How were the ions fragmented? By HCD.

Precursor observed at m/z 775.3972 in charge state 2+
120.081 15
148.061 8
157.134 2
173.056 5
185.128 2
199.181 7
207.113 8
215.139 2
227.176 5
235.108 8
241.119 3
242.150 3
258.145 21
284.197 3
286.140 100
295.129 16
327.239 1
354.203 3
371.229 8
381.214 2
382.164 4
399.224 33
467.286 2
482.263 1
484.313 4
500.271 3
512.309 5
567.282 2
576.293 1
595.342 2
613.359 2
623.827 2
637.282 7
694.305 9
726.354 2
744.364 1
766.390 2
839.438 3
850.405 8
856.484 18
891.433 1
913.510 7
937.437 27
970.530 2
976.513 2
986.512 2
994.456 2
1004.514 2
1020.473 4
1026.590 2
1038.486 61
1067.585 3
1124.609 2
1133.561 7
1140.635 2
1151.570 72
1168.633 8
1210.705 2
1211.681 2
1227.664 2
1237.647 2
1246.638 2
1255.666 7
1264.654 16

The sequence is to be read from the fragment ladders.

The precursor's neutral mass is 1548.780 Da, given m/z 775.3972 and charge 2+.

y ions: C-terminus first, starting mass water plus a proton (19.018):
y1 148.061: +129.043 = E
y2 295.129: +147.068 = F
y3 382.164: +87.035 = S
y 637.282: +255.118 = a gap, not read here
y 694.305: +57.023 = G
y 850.405: +156.100 = R
y 937.437: +87.032 = S
y 1038.486: +101.049 = T
y 1151.570: +113.084 = L/I
y 1264.654: +113.084 = L/I
Whole peptide (MH+) minus the last y ion: 285.13 = possibly E + R, or V + W (order not shown)

The b series goes from the N-terminus, and its starting value is a proton (1.007):
b2 173.056: +172.049 = possibly D + G (order not shown)
b3 286.140: +113.084 = L/I
b4 399.224: +113.084 = L/I
b5 512.309: +113.085 = L/I
b6 613.359: +101.050 = T
b8 856.484: +243.125 = possibly D + K, or R + S (order not shown)
b9 913.510: +57.026 = G
b11 1067.585: +154.075 = possibly G + P (order not shown)
b12 1168.633: +101.048 = T
b13 1255.666: +87.033 = S
End of the b ladder to MH+ - H2O: 276.11 = possibly E + F (order not shown)

The steps fix <gap 172.049>LLLTSRG<gap 154.075>TSFE, where a mass stands for residues that they leave open. L is written for L/I.

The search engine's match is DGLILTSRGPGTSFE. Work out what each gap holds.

Gap 172.049 -> DG (172.048)
Gap 154.075 -> PG (154.074)
Whole peptide: calculated 1548.778 Da, measured 1548.780.

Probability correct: 99%
Labelled peaks:
286.140 → b(3)
1151.570 → y(11)
1038.486 → y(10)
399.224 → b(4)
937.437 → y(9)
258.145 → a(3)
856.484 → b(8)
295.129 → y(2)
1264.654 → y(12)
120.081 → immonium F
694.305 → y(7)
371.229 → a(4)
1168.633 → b(12)
148.061 → y(1)
207.113 → int. SF-CO
235.108 → int. SF
850.405 → y(8)
1255.666 → b(13)
913.510 → b(9)
1133.561 → y(11)-H2O
637.282 → y(6)
199.181 → int. LI-CO
512.309 → b(5)
173.056 → b(2)
227.176 → int. LI
484.313 → a(5)
1020.473 → y(10)-H2O
382.164 → y(3)
284.197 → int. GLI
1067.585 → b(11)
623.827 → y(12)-H2O++
613.359 → b(6)
1237.647 → b(13)-H2O
1140.635 → a(12)
381.214 → b(4)-H2O
595.342 → b(6)-H2O
766.390 → precursor-H2O++
1227.664 → a(13)
567.282 → y(11)-H2O++
215.139 → int. LT
1246.638 → y(12)-H2O
576.293 → y(11)++